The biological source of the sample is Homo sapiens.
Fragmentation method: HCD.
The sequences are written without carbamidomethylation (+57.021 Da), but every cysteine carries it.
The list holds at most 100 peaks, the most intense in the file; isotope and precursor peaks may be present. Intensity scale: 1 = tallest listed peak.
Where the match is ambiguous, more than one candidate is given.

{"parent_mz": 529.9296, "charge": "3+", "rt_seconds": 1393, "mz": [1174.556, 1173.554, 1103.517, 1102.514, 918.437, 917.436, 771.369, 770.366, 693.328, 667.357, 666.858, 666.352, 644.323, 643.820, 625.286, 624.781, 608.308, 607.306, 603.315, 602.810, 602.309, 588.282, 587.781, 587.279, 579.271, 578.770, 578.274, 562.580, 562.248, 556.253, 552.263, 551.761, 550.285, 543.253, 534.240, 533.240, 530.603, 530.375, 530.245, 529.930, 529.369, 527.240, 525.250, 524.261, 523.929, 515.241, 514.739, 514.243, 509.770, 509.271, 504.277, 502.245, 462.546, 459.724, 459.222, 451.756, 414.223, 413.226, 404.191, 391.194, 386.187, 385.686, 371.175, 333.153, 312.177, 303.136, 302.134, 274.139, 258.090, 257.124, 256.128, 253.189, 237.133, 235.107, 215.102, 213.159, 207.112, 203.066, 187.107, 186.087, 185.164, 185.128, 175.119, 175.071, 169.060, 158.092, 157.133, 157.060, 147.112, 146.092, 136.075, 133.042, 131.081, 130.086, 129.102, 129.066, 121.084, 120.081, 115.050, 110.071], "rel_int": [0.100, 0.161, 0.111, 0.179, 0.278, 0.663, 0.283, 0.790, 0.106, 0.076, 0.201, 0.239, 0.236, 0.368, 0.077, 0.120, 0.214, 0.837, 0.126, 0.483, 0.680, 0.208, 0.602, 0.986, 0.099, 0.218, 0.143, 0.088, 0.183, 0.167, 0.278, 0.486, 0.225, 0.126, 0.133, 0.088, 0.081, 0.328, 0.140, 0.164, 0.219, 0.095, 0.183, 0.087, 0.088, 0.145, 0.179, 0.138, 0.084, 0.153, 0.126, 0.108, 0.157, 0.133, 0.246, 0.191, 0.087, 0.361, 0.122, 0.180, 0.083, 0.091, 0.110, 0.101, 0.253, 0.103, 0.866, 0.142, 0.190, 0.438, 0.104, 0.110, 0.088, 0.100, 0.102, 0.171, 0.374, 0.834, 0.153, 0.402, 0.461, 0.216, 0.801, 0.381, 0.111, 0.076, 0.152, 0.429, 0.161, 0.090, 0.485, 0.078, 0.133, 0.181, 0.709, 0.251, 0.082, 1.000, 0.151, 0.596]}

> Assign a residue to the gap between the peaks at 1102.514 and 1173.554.
The separation is 71.040, consistent with alanine (A) at residue mass 71.037.

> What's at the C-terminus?
Arginine, R.

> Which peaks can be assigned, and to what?
175.12 y1; 312.18 y2; 413.23 y3; 550.29 y4; 607.31 y5; 770.37 y6; 385.69 y6(2+); 917.44 y7; 459.22 y7(2+); 1102.51 y9; 551.76 y9(2+); 1173.55 y10; 587.28 y10(2+); 643.82 y11(2+); 203.07 b2; 302.13 b3; 158.09 y1-NH3; 514.24 y8-H2O(2+); 514.74 y8-NH3(2+); 543.25 y9-NH3(2+); 578.27 y10-H2O(2+); 578.77 y10-NH3(2+); 175.07 a2; 274.14 a3; 529.93 precursor(3+); 129.07 internal AG; 157.13 internal IA-CO; 185.13 internal IA; 185.16 internal VI-CO; 186.09 internal GQ; 187.11 internal DV-CO; 213.16 internal VI; 215.10 internal DV; 257.12 internal AGQ; 333.15 internal GQF; 404.19 internal AGQF; 110.07 H immonium; 120.08 F immonium; 136.08 Y immonium; 121.08 F immonium 13C; 303.14 b3 13C; 386.19 y6(2+) 13C; 459.72 y7(2+) 13C; 515.24 y8-NH3(2+) 13C; 552.26 y9(2+) 13C; 579.27 y10-NH3(2+) 13C; 587.78 y10(2+) 13C; 588.28 y10(2+) 13C2; 608.31 y5 13C; 644.32 y11(2+) 13C; 771.37 y6 13C; 918.44 y7 13C; 1103.52 y9 13C; 1174.56 y10 13C

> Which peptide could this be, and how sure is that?
SDVIAGQFYGHTHR
Probability correct: 0.99